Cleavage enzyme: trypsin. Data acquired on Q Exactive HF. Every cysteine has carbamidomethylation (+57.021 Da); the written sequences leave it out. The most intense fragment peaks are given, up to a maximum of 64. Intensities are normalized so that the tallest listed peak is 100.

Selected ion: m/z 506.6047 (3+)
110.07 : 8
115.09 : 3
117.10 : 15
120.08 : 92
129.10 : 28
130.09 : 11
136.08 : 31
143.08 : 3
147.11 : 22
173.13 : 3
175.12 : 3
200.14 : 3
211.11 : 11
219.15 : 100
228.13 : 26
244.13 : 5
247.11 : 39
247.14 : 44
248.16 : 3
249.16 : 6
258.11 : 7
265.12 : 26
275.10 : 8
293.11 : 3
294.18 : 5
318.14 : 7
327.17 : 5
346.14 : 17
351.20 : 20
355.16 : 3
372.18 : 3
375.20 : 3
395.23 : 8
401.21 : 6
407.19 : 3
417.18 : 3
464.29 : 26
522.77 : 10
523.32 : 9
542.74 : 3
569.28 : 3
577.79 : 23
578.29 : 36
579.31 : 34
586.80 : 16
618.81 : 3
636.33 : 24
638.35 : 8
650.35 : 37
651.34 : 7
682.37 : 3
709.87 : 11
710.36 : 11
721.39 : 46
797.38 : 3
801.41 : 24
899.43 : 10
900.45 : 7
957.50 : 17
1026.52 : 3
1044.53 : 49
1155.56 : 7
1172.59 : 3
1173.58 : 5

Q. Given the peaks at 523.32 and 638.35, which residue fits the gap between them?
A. That is a gap of 115.03, so it matches aspartate (D) (residue mass 115.03).

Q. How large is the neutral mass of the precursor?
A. 1516.792 Da, from (m/z − 1.00728) × 3.

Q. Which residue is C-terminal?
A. Lysine, written K.

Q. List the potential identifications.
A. VFVQSGVYDKFTK (firm, 99%)

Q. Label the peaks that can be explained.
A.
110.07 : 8 n/a
115.09 : 3 n/a
117.10 : 15 n/a
120.08 : 92 immonium F
129.10 : 28 y_1-H2O
130.09 : 11 y_1-NH3
136.08 : 31 immonium Y
143.08 : 3 n/a
147.11 : 22 y_1
173.13 : 3 n/a
175.12 : 3 n/a
200.14 : 3 int(VQ-CO)
211.11 : 11 n/a
219.15 : 100 a_2
228.13 : 26 int(VQ)
244.13 : 5 int(DK)
247.11 : 39 n/a
247.14 : 44 b_2
248.16 : 3 y_2
249.16 : 6 n/a
258.11 : 7 n/a
265.12 : 26 n/a
275.10 : 8 n/a
293.11 : 3 n/a
294.18 : 5 n/a
318.14 : 7 n/a
327.17 : 5 n/a
346.14 : 17 n/a
351.20 : 20 n/a
355.16 : 3 n/a
372.18 : 3 int(VQSG)
375.20 : 3 int(FVQ)
395.23 : 8 y_3
401.21 : 6 y_6²⁺
407.19 : 3 int(YDK)
417.18 : 3 n/a
464.29 : 26 n/a
522.77 : 10 y_9²⁺
523.32 : 9 y_4
542.74 : 3 n/a
569.28 : 3 n/a
577.79 : 23 y_10-H2O²⁺
578.29 : 36 y_10-NH3²⁺
579.31 : 34 n/a
586.80 : 16 y_10²⁺
618.81 : 3 n/a
636.33 : 24 y_11²⁺
638.35 : 8 y_5
650.35 : 37 n/a
651.34 : 7 n/a
682.37 : 3 n/a
709.87 : 11 y_12²⁺
710.36 : 11 y_12²⁺+i
721.39 : 46 n/a
797.38 : 3 n/a
801.41 : 24 y_6
899.43 : 10 n/a
900.45 : 7 n/a
957.50 : 17 y_8
1026.52 : 3 y_9-H2O
1044.53 : 49 y_9
1155.56 : 7 y_10-NH3
1172.59 : 3 y_10
1173.58 : 5 n/a

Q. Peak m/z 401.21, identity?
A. The peak at m/z 401.21 is the ion y_6²⁺, which here means the last 6 residues (YDKFTK), charge 2+.